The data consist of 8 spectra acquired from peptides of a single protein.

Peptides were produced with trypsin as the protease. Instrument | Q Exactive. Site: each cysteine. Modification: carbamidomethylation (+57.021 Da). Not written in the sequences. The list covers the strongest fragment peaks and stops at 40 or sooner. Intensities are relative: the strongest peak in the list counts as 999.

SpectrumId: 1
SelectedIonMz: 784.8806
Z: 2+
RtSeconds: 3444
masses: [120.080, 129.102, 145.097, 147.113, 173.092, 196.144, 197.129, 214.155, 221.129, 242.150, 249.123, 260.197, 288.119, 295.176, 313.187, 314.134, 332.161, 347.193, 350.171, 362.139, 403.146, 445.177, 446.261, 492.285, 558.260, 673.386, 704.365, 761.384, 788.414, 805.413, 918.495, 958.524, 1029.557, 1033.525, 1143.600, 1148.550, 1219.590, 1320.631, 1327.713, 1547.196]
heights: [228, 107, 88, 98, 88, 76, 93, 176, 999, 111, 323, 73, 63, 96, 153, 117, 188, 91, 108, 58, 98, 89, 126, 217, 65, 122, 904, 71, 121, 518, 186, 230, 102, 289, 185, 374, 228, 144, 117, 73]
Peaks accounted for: y1 147.113 | y2 260.197 | y4 492.285 | y6 704.365 | y7 805.413 | y8 918.495 | y9 1033.525 | y10 1148.550 | y11 1219.590 | y12 1320.631 | b2 249.123 | b3 350.171 | y1-18 129.102 | b3-18 332.161 | a2 221.129 | int(TA-28) 145.097 | int(TA) 173.092 | int(TAD) 288.119 | int(TPD) 314.134 | int(TADD) 403.146 | int(PDTM) 445.177 | int(PDTML) 558.260 | imm F 120.080
Rank 1: TFTADDITPDTMLK 0.99
Probable second peptide in the scan: QIAINAGLDGAVVAEK (2+, m/z 784.94): b2 242.150 | b3 313.187 | y3 347.193 | y4 446.261 | y7 673.386 | y8 788.414 | y10 958.524 | y11 1029.557 | y12 1143.600

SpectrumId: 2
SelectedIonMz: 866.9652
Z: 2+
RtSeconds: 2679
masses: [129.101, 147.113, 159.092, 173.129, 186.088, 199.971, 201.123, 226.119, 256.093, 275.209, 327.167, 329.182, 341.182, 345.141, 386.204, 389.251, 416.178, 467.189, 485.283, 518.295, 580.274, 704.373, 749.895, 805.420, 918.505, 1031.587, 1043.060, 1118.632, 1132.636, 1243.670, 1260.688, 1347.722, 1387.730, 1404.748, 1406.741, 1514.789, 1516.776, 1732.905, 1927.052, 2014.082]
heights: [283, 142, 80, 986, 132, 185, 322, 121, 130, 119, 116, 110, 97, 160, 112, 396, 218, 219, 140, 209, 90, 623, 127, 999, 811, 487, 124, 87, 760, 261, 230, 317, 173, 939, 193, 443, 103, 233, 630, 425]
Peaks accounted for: y1 147.113 | y2 275.209 | y3 389.251 | y4 518.295 | y5 704.373 | y6 805.420 | y7 918.505 | y8 1031.587 | y9 1132.636 | y10 1260.688 | y11 1347.722 | y12 1404.748 | b2 201.123 | b3 329.182 | b4 386.204 | y1-18 129.101 | y10-17 1243.670 | y12-17 1387.730 | y13-18 1514.789 | a2 173.129 | int(QG) 186.088 | imm W 159.092
Rank 1: SLQGSQTLLTWENKK 0.99

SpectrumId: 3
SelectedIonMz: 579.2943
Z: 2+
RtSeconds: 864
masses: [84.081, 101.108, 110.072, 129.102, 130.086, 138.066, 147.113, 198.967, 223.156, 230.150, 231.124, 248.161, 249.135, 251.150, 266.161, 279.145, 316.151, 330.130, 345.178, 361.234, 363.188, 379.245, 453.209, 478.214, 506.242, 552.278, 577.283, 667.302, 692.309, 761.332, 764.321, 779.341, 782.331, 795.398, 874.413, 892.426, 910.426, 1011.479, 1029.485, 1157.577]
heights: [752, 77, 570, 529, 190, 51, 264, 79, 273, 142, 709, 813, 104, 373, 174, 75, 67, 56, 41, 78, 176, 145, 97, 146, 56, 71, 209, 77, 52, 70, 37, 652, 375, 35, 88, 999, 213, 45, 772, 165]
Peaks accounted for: y1 147.113 | y2 248.161 | y3 363.188 | y4 478.214 | y5 577.283 | y6 692.309 | y7 779.341 | y8 892.426 | y9 1029.485 | b2 266.161 | b3 379.245 | b7 795.398 | b8 910.426 | b9 1011.479 | b9^2+ 506.242 | y1-18 129.102 | y1-17 130.086 | y2-18 230.150 | y3-18 345.178 | y7-18 761.332 | y8-18 874.413 | b2-17 249.135 | b3-18 361.234 | a1 101.108 | precursor 1157.577 | int(HL-28) 223.156 | int(HL) 251.150 | int(LSD) 316.151 | int(DVD) 330.130 | int(HLSD) 453.209 | imm K-17 84.081 | imm H 110.072
Rank 1: KHLSDVDDTK 0.99

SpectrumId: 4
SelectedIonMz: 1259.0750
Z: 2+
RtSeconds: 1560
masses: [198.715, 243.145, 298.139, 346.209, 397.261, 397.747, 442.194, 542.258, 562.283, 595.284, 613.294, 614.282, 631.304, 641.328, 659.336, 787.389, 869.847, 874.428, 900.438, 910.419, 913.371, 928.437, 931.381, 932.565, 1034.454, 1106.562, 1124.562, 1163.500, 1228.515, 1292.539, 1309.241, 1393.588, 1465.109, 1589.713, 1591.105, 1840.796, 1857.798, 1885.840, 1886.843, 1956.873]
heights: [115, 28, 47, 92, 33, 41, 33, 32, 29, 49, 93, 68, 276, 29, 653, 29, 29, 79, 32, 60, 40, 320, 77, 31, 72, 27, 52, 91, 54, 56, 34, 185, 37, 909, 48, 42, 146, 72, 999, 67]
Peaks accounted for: y4 346.209 | y6 562.283 | y7 659.336 | y8 787.389 | y9 874.428 | y10 1034.454 | y11 1163.500 | y12 1292.539 | y13 1393.588 | y15 1589.713 | y18 1886.843 | b2 243.145 | b6 631.304 | b9 928.437 | b11 1124.562 | y7-18 641.328 | b4-17 442.194 | b5-18 542.258 | b6-18 613.294 | b6-17 614.282 | b9-18 910.419 | b17-18 1840.796 | a9 900.438 | int(PAE) 298.139
Rank 1: KNESTAPAEPVTEECSQPSEGAAK 0.99

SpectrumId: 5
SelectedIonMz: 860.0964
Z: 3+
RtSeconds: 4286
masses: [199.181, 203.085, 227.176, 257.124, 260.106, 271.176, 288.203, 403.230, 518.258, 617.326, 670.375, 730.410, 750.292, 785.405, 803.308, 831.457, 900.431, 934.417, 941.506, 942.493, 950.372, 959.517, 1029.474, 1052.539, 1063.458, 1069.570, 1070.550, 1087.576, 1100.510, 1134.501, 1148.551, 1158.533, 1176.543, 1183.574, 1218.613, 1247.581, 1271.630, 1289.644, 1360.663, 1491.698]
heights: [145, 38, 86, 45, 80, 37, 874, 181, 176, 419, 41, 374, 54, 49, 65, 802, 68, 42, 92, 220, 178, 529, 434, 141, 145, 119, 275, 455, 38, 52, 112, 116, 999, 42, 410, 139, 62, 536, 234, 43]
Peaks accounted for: y2 288.203 | y3 403.230 | y4 518.258 | y5 617.326 | y6 730.410 | y7 831.457 | y8 959.517 | y9 1087.576 | y10 1218.613 | b2 227.176 | b6 670.375 | b7 785.405 | b8 900.431 | b9 1029.474 | b10 1176.543 | b12 1360.663 | b13 1491.698 | y2-17 271.176 | y8-18 941.506 | y8-17 942.493 | y9-18 1069.570 | y9-17 1070.550 | b10-18 1158.533 | a2 199.181 | a10 1148.551 | precursor^2+ 1289.644 | int(AM) 203.085 | int(QQ) 257.124 | int(MQ) 260.106
Rank 1: LLAEDKDDEFIAMQQTIVDDIR 0.99

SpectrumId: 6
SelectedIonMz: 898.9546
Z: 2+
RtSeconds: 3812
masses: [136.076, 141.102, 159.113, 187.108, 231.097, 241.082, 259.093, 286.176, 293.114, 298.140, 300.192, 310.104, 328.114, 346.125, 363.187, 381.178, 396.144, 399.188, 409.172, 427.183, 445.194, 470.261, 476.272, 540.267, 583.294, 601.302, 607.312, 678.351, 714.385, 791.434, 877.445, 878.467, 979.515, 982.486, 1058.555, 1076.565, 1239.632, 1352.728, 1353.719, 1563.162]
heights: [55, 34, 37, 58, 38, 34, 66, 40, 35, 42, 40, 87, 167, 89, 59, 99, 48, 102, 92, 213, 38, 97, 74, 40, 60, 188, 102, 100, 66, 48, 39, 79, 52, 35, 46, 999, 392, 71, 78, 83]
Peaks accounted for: y3 363.187 | y4 476.272 | y5 607.312 | y6 678.351 | y7 791.434 | y8 878.467 | y9 979.515 | y10 1076.565 | y11 1239.632 | b2 259.093 | b3 346.125 | b4 445.194 | y10-18 1058.555 | b2-18 241.082 | b3-18 328.114 | b4-18 427.183 | b5-18 540.267 | a2 231.097 | int(SV-28) 159.113 | int(SV) 187.108 | int(SVL) 300.192 | int(PTSLA) 470.261 | int(PTSLAM) 601.302 | imm Y 136.076
Rank 1: EESVLYPTSLAMISEK 0.99

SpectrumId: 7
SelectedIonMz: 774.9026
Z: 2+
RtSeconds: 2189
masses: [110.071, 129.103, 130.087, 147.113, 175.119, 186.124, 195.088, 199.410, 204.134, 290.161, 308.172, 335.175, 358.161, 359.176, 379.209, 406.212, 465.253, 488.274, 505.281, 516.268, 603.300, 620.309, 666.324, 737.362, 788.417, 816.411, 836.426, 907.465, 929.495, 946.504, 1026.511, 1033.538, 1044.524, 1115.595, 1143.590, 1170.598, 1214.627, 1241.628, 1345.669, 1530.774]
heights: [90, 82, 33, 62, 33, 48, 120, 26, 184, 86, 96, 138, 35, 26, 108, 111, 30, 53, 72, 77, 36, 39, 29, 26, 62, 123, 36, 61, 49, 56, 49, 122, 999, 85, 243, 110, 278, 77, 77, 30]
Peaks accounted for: y1 147.113 | y2 204.134 | y3 335.175 | y4 406.212 | y5 505.281 | y6 620.309 | y10 946.504 | y11 1033.538 | y12 1170.598 | y13 1241.628 | b2 195.088 | b3 308.172 | b4 379.209 | b5 516.268 | b6 603.300 | b8^2+ 359.176 | b9 816.411 | b10 929.495 | b10^2+ 465.253 | b11 1044.524 | b12 1143.590 | b13 1214.627 | b14 1345.669 | y1-18 129.103 | y1-17 130.087 | y2-18 186.124 | b3-18 290.161 | b11-18 1026.511 | a5 488.274 | a9 788.417 | a12 1115.595 | imm H 110.071
Rank 1: HGIAHSGGVLDVAMGK 0.99

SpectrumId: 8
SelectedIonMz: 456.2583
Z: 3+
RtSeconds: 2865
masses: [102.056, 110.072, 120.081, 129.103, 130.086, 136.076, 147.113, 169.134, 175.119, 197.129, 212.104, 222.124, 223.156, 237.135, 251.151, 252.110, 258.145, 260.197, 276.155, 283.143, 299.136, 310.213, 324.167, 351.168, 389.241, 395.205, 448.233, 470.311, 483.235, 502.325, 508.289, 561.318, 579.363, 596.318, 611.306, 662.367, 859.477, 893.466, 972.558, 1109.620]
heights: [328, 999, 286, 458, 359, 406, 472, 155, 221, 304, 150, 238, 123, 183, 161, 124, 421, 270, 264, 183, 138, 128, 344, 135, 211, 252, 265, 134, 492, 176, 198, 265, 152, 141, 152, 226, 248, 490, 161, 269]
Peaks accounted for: y1 147.113 | y2 276.155 | y3 389.241 | y4 502.325 | y7 859.477 | y8 972.558 | y9 1109.620 | b3 258.145 | b4 395.205 | b5 508.289 | y1-18 129.103 | y1-17 130.086 | int(SVH) 324.167 | imm E 102.056 | imm H 110.072
Rank 1: ASVHIVEEIIEK 0.99

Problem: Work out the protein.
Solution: DUF1858 domain-containing protein (FUT82_08660, A0A0B7GPE6, Treponema phagedenis).

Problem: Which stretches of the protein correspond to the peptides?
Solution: KHLSDVDDTK (6-15), LLAEDKDDEFIAMQQTIVDDIR (180-201), EESVLYPTSLAMISEK (207-222), HGIAHSGGVLDVAMGK (270-285), ASVHIVEEIIEK (340-351), SLQGSQTLLTWENKK (400-414), KNESTAPAEPVTEECSQPSEGAAK (414-437), TFTADDITPDTMLK (438-451).

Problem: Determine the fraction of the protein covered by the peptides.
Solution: Sequence coverage is 25% (128 of 510 residues).